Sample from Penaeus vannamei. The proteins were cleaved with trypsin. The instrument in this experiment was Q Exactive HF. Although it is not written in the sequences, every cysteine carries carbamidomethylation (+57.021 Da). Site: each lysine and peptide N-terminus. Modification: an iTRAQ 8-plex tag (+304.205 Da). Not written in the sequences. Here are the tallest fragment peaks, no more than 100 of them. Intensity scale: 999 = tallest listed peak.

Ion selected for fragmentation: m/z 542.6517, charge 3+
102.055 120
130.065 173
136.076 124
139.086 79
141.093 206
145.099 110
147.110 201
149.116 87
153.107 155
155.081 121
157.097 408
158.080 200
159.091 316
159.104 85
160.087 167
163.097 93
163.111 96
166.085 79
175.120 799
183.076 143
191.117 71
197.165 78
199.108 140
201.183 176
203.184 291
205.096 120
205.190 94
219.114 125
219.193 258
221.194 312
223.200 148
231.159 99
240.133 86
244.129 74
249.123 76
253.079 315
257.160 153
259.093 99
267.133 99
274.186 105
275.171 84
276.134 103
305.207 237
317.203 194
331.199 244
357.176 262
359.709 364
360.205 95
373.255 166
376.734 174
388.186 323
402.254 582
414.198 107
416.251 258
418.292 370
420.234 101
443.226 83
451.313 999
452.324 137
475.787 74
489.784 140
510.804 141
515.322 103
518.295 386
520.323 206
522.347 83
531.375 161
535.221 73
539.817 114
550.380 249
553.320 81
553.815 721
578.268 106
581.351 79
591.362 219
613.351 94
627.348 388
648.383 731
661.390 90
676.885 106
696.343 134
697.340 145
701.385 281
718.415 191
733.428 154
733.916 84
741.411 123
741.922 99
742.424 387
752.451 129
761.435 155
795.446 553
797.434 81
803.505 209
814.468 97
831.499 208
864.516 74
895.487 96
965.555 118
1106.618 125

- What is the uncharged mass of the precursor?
  1624.933 Da, obtained as 3 × (m/z − 1.00728).

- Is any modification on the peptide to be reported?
  None.

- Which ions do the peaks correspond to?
  y1 175.120; y2 274.186; y3 373.255; y4 520.323; y5 591.362; y6 648.383; y7 795.446; y9 965.555; b1 2+ 231.159; b3 661.390; b3 2+ 331.199; b4 718.415; b4 2+ 359.709; b5 831.499; b5 2+ 416.251; b6 2+ 489.784; b7 2+ 518.295; b8 1106.618; b8 2+ 553.815; b9 2+ 627.348; b10 2+ 676.885; y2-NH3 257.160; b2-NH3 515.322; b4-NH3 701.385; b5-NH3 814.468; a5 803.505; internal FGA 276.134; imm(E) 102.055

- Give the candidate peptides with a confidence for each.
  RAEGIFGAFVVR - almost certain, 99%

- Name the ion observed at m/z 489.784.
  Ion b6 2+ is the peak at m/z 489.784: the first 6 residues (RAEGIF), charge 2+.

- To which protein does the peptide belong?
  Laccase 2 (A0A7D6JAQ6), residues 160 to 171 (shared; other genes: 1).

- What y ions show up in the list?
  y1, y2, y3, y4, y5, y6, y7 and y9.